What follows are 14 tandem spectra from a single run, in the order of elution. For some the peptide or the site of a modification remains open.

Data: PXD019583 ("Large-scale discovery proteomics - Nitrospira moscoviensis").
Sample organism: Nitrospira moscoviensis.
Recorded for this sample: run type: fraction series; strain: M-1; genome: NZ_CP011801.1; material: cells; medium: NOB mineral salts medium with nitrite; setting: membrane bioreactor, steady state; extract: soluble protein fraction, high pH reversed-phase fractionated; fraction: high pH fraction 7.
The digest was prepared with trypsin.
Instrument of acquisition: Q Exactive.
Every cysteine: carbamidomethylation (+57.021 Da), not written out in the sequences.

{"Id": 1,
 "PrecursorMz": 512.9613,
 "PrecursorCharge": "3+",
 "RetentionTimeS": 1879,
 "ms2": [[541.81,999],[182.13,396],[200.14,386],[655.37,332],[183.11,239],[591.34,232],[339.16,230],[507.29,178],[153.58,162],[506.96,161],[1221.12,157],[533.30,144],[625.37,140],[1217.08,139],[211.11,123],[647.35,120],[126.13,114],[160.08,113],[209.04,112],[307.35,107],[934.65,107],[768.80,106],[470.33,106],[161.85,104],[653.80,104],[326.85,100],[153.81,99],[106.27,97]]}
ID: QVQVPGFRPGKAPR
Estimated confidence: 90%
Explained peaks: 200.14 = a2 | 211.11 = b2-17 | 339.16 = b3-17 | 506.96 = parent-18(3+) | 507.29 = parent-17(3+) | 533.30 = y10-17(2+) | 541.81 = y10(2+) | 591.34 = y11(2+) | 625.37 = y6 | 655.37 = y12(2+)

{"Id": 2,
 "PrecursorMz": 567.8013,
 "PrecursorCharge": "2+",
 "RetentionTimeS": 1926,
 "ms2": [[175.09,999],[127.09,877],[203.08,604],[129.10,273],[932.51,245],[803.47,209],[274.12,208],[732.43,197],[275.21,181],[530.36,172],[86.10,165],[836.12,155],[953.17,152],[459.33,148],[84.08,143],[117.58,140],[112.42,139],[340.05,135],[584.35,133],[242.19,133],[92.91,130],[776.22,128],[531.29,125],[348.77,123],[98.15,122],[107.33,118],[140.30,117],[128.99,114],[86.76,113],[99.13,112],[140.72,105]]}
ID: AMEAAMAALKK
Estimated confidence: 99%
Explained peaks: 84.08 = imm. K-17 | 86.10 = imm. L/I | 129.10 = y1-18 | 175.09 = a2 | 203.08 = b2 | 242.19 = int LK | 274.12 = int AAM | 275.21 = y2 | 459.33 = y4 | 530.36 = y5 | 732.43 = y7 | 803.47 = y8 | 932.51 = y9

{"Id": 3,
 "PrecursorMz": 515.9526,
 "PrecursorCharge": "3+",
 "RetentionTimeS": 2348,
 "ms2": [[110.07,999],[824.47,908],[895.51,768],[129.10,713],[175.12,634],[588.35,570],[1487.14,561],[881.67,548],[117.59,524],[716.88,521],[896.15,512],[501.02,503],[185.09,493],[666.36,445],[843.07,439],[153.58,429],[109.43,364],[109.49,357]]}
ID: ITDALHAHVAALASR
Estimated confidence: 90%
Explained peaks: 110.07 = imm. H | 175.12 = y1 | 588.35 = y6 | 666.36 = y13(2+) | 716.88 = y14(2+) | 824.47 = y8 | 895.51 = y9

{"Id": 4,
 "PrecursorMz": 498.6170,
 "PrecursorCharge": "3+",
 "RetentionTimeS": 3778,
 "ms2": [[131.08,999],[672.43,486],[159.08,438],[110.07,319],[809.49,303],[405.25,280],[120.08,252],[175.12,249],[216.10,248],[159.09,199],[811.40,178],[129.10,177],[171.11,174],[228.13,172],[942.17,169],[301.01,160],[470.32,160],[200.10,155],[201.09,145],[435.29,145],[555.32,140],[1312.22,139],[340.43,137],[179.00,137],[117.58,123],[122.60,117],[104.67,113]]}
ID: KAEERAHILEGLK
Estimated confidence: 60%
Explained peaks: 110.07 = imm. H | 129.10 = y1-18 | 405.25 = y7(2+) | 672.43 = y6 | 809.49 = y7

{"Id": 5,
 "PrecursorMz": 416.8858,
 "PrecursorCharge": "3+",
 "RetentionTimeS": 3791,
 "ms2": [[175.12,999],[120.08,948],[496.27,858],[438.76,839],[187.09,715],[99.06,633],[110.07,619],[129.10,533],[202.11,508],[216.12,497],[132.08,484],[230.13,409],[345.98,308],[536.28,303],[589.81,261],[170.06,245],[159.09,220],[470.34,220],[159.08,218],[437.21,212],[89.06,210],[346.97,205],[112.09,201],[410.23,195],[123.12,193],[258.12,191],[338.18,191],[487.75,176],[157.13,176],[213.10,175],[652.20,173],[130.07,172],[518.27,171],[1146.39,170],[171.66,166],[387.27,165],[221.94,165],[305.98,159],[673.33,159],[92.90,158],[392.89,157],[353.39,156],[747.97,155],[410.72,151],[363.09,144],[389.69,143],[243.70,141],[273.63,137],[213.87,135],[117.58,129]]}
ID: AWDAFRDVIR
Estimated confidence: 90%
Explained peaks: 112.09 = imm. R-17 | 120.08 = imm. F | 159.09 = imm. W | 175.12 = y1 | 230.13 = a2 | 258.12 = b2 | 387.27 = y3 | 438.76 = y7(2+) | 487.75 = y8-17(2+) | 496.27 = y8(2+)

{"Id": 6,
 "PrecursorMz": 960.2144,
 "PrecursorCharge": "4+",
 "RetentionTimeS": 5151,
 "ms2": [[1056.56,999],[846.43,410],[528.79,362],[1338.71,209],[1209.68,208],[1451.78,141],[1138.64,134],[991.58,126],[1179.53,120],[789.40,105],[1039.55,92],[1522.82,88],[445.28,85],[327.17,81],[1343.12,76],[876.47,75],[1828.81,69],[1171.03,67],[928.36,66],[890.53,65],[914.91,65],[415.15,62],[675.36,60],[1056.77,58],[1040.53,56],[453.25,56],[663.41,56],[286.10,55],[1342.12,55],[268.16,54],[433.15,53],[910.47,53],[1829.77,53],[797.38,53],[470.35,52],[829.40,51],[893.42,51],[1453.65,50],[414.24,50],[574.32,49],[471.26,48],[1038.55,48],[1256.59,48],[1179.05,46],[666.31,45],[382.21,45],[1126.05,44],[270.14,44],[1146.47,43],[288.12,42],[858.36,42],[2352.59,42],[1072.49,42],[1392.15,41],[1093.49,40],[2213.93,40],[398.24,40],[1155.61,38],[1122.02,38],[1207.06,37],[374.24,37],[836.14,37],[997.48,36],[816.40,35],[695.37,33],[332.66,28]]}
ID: DTSEAETGHAFGHLDFLKEVGDPATGVPIGNTEANLK
Estimated confidence: 90%
Explained peaks: 268.16 = int PIG | 270.14 = int PAT | 286.10 = b3-18 | 288.12 = int SEA | 327.17 = int PATG | 374.24 = y3 | 382.21 = int PIGN | 414.24 = int KEVG | 415.15 = b4-18 | 433.15 = b4 | 445.28 = y4 | 471.26 = y9-18(2+) | 528.79 = y10(2+) | 574.32 = y5 | 675.36 = y6 | 789.40 = y7 | 829.40 = y8-17 | 846.43 = y8 | 858.36 = b16(2+) | 914.91 = b17(2+) | 928.36 = b9 | 1038.55 = y10-18 | 1039.55 = y10-17 | 1056.56 = y10 | 1146.47 = b11 | 1179.05 = b22(2+) | 1342.12 = b26(2+) | 1453.65 = b14 | 1828.81 = b17

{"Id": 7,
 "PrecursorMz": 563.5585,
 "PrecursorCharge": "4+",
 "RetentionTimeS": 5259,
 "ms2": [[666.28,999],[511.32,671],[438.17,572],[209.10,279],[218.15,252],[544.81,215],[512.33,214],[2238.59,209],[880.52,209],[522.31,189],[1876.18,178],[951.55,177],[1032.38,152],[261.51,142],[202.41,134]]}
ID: HGQDLDLASLIHAIQQPPVAK
Estimated confidence: 90%
Explained peaks: 209.10 = int HA | 218.15 = y2 | 438.17 = b4 | 511.32 = y5 | 544.81 = y10(2+) | 666.28 = b6 | 880.52 = y8 | 951.55 = y9

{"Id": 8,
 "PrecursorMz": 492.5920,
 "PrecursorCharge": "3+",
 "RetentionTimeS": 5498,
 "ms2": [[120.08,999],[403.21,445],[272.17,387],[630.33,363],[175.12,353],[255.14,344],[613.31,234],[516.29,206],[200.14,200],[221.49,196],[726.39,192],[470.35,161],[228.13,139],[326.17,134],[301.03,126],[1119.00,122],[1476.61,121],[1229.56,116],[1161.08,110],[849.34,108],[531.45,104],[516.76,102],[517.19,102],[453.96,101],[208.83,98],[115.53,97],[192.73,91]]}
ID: QLTADGFLNLMPR
Estimated confidence: 90%
Explained peaks: 120.08 = imm. F | 175.12 = y1 | 200.14 = int LN-28 | 228.13 = int LN | 255.14 = y2-17 | 272.17 = y2 | 326.17 = b3-17 | 403.21 = y3 | 516.29 = y4 | 613.31 = y5-17 | 630.33 = y5 | 726.39 = y6-17

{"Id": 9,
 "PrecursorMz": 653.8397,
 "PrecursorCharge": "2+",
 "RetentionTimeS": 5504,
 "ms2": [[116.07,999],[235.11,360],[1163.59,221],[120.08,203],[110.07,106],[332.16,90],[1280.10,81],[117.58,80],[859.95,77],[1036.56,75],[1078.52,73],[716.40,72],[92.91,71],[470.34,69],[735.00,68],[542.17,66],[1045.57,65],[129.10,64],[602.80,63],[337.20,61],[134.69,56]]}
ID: DFSQLRPFSLP
Estimated confidence: 90%
Explained peaks: 116.07 = y1 | 120.08 = imm. F | 235.11 = a2 | 332.16 = int PFS | 716.40 = y6 | 1078.52 = b9

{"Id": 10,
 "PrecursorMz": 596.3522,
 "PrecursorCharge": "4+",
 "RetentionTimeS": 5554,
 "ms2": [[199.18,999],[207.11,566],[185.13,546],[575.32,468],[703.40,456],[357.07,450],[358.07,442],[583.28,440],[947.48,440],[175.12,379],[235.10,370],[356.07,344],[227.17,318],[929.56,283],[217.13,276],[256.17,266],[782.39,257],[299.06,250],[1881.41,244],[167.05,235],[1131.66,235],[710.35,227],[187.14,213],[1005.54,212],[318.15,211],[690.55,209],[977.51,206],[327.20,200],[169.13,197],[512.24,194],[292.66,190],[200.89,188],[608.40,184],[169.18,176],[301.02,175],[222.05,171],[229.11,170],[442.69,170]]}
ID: ILALAALDKGDGLTTLLKAESLR
Estimated confidence: 90%
Explained peaks: 175.12 = y1 | 199.18 = a2 | 227.17 = b2 | 256.17 = int ALA | 327.20 = int ALAA | 575.32 = y5 | 703.40 = y6 | 929.56 = y8 | 1131.66 = y10

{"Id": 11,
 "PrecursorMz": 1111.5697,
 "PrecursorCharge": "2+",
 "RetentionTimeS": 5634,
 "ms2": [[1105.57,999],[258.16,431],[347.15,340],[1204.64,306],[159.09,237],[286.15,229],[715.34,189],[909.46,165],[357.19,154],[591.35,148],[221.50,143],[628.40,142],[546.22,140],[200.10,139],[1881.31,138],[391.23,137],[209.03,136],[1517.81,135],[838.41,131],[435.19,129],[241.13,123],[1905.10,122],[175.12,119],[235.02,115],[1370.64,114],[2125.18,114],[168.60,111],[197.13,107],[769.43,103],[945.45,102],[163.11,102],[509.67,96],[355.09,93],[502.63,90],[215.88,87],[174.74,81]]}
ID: WVAQGYDVVVPVASCSLMLK
Estimated confidence: 90%
Explained peaks: 159.09 = imm. W | 197.13 = int VP | 200.10 = int AQ | 258.16 = a2 | 286.15 = b2 | 357.19 = b3 | 391.23 = y3 | 435.19 = int GYDV | 591.35 = y5 | 838.41 = y7 | 909.46 = y8 | 1105.57 = y10 | 1204.64 = y11 | 1517.81 = y14

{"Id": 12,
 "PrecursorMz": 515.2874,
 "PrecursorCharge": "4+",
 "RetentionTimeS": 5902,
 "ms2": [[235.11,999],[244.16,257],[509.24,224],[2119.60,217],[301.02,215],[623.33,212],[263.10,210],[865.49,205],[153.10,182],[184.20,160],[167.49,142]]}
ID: DFLLQHGIAVVIEEHLPK
Estimated confidence: 60%
Explained peaks: 235.11 = a2 | 244.16 = y2 | 263.10 = b2 | 509.24 = int IEEH | 865.49 = y7

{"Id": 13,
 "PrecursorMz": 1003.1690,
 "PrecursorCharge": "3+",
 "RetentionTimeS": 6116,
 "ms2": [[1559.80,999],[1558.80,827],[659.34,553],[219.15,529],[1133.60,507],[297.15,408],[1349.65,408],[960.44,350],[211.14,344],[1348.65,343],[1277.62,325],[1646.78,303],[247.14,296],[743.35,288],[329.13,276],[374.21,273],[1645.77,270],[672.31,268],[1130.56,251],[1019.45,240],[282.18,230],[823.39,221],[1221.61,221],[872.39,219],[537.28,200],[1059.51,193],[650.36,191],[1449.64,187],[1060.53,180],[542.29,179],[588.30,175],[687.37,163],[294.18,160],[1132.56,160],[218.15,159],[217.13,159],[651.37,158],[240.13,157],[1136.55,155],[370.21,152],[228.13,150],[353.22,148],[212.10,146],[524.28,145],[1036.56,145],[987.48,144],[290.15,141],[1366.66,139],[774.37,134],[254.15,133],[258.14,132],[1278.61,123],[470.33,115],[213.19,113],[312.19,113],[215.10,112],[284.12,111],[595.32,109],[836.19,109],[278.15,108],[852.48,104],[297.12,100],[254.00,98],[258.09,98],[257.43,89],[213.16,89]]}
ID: FVTPLTFEVLSGAPVTTDLFEAHQEMK
Estimated confidence: 90%
Explained peaks: 219.15 = a2 | 247.14 = b2 | 278.15 = y2 | 672.31 = y5 | 743.35 = y6 | 823.39 = y14(2+) | 872.39 = y7 | 987.48 = y18(2+) | 1019.45 = y8 | 1132.56 = y9 | 1449.64 = y12 | 1645.77 = y14 | 1646.78 = y14 13C
Probably co-isolated: AGMSVPIAFAVWDGANIER [z=2] - 659.34 = y6 | 774.37 = y7 | 960.44 = y8 | 1277.62 = y11 | 1348.65 = y12 | 1558.80 = y14

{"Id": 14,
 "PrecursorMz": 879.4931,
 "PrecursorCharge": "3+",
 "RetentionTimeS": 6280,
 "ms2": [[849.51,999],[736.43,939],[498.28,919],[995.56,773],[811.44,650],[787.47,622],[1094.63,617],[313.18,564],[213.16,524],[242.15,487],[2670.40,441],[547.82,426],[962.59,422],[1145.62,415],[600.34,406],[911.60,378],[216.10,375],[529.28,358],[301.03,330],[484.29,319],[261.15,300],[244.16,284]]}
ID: GRQDILQLAVLVANTEQGIAQLASK
Estimated confidence: 60%
Explained peaks: 213.16 = int VL | 216.10 = int NT | 242.15 = int LQ | 313.18 = int QLA | 498.28 = b9(2+) | 547.82 = b10(2+) | 600.34 = y6-17 | 787.47 = y8 | 811.44 = b7 | 995.56 = b9 | 1094.63 = b10 | 1145.62 = y11